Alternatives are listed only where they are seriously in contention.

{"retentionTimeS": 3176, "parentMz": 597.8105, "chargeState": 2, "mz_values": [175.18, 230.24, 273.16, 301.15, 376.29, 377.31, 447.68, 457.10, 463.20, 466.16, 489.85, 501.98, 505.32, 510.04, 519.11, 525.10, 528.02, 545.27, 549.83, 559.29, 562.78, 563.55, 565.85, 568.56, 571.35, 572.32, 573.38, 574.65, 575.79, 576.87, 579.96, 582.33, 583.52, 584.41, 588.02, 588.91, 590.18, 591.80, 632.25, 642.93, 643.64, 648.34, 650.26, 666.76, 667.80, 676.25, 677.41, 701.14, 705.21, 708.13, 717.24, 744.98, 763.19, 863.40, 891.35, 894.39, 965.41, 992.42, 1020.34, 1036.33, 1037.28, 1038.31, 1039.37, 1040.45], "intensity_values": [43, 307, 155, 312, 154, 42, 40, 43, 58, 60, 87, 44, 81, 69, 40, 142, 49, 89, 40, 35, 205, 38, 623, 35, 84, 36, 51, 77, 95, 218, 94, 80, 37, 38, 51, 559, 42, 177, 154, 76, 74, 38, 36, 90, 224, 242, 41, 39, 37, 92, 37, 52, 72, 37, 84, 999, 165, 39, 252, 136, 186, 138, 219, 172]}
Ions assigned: {"y1": 175.18, "a1": 273.16, "b1": 301.15, "y7++": 447.68, "y4": 519.11, "b3": 545.27, "prec-H2O++": 588.91, "y5-H2O": 632.25, "a4": 648.34, "y5": 650.26, "b4": 676.25, "b4 iso1": 677.41, "b5": 763.19, "a6": 863.40, "b6": 891.35, "y7": 894.39, "a7": 992.42, "b7": 1020.34}
Proposed sequence: [TMT6plex]-APFMSQER
Estimated probability: 0.95
Mods: a TMT 6/10/11-plex tag on the N-terminus | Cleavages seen: 6 of 7 | Protein: Teneurin-2 (Tenm2, Q9WTS5) | Observed mass: 1193.606 Da | Residues whose order the peaks leave open: P2-F3

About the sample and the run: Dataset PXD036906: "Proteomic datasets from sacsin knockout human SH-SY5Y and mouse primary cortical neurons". The sample was sourced from Mus musculus. Protease used: trypsin. The spectra were recorded with CID fragmentation. Fragments were measured at unit resolution, so match them within 0.5 m/z.